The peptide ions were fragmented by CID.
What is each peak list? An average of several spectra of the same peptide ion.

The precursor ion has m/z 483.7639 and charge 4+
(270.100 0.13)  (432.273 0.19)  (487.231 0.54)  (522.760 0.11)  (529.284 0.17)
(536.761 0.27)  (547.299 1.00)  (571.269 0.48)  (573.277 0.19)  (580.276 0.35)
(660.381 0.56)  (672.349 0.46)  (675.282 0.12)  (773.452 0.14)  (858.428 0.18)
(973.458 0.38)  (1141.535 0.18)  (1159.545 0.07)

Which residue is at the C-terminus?
The residue is lysine (K).

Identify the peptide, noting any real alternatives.
1. ANLHHVWDVSIIDTAIK (0.99)

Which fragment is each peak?
432.273 -> y4; 487.231 -> b8^2; 529.284 -> y5-H2O; 536.761 -> b9^2; 547.299 -> y5; 571.269 -> b10-H2O^2; 573.277 -> b5; 580.276 -> b10^2; 660.381 -> y6; 672.349 -> b6; 773.452 -> y7; 858.428 -> b7; 973.458 -> b8; 1141.535 -> b10-H2O; 1159.545 -> b10

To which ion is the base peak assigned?
Assignment for m/z 547.299: y5, i.e. the last 5 residues (DTAIK), charge 1+.

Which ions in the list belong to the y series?
y4, y5, y6 and y7.

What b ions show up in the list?
b5, b6, b7, b8, b9 and b10.